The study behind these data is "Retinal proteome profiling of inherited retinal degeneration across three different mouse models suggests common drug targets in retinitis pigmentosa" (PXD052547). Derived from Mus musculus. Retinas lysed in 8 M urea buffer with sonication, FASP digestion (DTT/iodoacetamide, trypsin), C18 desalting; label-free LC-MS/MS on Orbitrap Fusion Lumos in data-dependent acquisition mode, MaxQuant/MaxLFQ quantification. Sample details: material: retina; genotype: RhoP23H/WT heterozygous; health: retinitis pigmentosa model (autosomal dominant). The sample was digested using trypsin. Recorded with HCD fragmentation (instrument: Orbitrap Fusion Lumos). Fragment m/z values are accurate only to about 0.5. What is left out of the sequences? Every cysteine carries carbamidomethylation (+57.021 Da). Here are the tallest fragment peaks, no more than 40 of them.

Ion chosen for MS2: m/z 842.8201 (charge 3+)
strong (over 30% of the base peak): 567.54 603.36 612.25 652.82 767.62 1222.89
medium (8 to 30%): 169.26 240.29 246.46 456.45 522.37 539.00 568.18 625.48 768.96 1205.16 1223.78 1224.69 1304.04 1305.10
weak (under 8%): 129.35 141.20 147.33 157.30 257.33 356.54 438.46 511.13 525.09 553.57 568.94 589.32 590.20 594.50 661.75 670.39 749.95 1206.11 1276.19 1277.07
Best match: GVAGALRPLLQGAVPAASEPPVLDVK isolated at M+1 (prob. 0.75); else GVAGALRPLLQ[Deamidated]GAVPAASEPPVLDVK (prob. 0.10)
A deamidated peptide is hard to tell from a heavier isotope of the unmodified one.
Neutral mass: 2525.438 Da (M+1 peak)
Matched peaks (best match): y1 147.33, b2 157.30, y2 246.46, a4 257.33, b5 356.54, y4-H2O 456.45, b11^2+ 539.00, b12^2+ 567.54, y12^2+ 612.25, b7 625.48, b14^2+ 652.82, y13^2+ 661.75, y7 767.62, b13 1205.16, b13 13C 1206.11, y12 1222.89, y12 13C 1223.78, b14 1304.04